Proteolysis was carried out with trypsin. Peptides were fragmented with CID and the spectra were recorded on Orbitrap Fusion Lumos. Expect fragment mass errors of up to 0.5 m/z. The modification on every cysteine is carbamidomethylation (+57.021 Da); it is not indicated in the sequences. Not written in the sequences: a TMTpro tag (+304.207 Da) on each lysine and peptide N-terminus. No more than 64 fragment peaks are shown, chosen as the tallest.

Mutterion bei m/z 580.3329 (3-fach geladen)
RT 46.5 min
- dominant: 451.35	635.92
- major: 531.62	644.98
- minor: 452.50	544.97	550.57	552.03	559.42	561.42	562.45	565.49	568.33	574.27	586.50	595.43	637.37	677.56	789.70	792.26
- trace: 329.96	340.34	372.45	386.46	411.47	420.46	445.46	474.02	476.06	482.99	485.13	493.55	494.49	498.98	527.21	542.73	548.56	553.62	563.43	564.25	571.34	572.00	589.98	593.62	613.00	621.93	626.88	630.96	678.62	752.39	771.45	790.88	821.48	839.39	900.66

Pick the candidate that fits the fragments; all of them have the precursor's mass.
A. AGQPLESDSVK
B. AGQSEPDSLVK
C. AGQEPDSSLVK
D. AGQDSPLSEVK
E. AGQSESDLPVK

Option: A; peptide: AGQPLESDSVK. b and y ions matched in the spectrum: 11 for A, 4 for B, 4 for C, 5 for D and 4 for E.

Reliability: 0.99
Annotated peaks:
  386.46 b5++
  420.46 y5++
  451.35 y1
  452.50 y1 isotope
  494.49 b7++
  550.57 y2
  552.03 b8++
  561.42 b3
  586.50 b9-H2O++
  595.43 b9++
  635.92 b10-H2O++
  637.37 y3
  644.98 b10++
  900.66 b6